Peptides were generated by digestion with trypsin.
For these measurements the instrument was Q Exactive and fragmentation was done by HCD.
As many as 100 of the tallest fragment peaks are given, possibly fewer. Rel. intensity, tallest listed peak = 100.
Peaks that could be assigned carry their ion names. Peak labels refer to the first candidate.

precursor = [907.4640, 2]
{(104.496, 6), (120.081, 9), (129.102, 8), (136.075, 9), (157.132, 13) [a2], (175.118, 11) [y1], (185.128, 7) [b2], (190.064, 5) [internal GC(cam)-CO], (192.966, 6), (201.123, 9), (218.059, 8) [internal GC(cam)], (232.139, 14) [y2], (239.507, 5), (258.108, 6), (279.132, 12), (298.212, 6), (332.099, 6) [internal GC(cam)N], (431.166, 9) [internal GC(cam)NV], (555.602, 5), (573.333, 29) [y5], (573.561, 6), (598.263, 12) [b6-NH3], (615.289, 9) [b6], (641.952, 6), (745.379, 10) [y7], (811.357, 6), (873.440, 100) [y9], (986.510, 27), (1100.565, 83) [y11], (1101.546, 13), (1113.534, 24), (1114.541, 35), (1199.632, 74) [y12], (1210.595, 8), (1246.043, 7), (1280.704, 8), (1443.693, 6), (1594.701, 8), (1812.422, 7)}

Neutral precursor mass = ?
(m/z − 1.00728) × 2 = 1812.913 Da.

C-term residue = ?
Arginine, R.

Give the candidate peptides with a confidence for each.
AIGC(cam)NVVNIGAGDLVEGR (0.99)

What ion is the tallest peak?
The peak at m/z 873.440 is y9: the last 9 residues (GAGDLVEGR), charge 1+.